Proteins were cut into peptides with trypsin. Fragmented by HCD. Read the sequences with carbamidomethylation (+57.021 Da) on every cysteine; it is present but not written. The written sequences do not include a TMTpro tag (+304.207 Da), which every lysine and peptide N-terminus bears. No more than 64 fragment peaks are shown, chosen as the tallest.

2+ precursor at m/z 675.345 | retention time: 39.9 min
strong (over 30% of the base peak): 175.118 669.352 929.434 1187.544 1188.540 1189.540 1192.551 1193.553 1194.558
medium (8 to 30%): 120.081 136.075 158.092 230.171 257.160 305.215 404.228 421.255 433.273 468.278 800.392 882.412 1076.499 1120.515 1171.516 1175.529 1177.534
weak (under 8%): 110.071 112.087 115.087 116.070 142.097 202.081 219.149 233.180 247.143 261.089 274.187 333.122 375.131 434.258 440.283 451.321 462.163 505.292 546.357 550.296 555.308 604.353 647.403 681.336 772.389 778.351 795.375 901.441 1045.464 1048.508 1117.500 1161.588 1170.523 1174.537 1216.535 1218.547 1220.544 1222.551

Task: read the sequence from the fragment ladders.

The precursor is at m/z 675.345, its charge is 2+, and its neutral mass is 1348.675 Da.

y-ion series, C-terminus onward, starting at 19.018 (water plus a proton):
y1 175.118: +156.100 = R
y2 274.187: +99.069 = V
y3 421.255: +147.068 = F
y4 550.296: +129.041 = E
y5 681.336: +131.040 = M
y6 795.375: +114.039 = N
y7 882.412: +87.037 = S
From the final y ion to the full peptide (MH+): 467.27 = Y with the terminal +304.21

Stepping through the b ions from the N-terminus, beginning from a proton (1.007):
b1 468.278: +467.271 = Y with the terminal +304.21
b2 555.308: +87.030 = S
b3 669.352: +114.044 = N
b4 800.392: +131.040 = M
b5 929.434: +129.042 = E
b6 1076.499: +147.065 = F
Between the last b ion and the whole peptide (MH+ - H2O): 255.17 = maybe R + V; order not shown

Peptide matched to the spectrum: YSNMEFVR, computed mass 1348.677 Da.

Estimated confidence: very strong
Ions assigned:
175.118 y1
929.434 b5
669.352 b3
120.081 Imm-F
421.255 y3
800.392 b4
882.412 y7
1076.499 b6
158.092 y1-NH3
305.215 tag ion
468.278 b1
257.160 y2-NH3
136.075 Imm-Y
404.228 y3-NH3
440.283 a1
778.351 y6-NH3
795.375 y6
901.441 a5
112.087 Imm-R-NH3
274.187 y2
681.336 y5
1048.508 a6
555.308 b2
550.296 y4
375.131 internal NME
333.122 internal SNM
462.163 internal SNME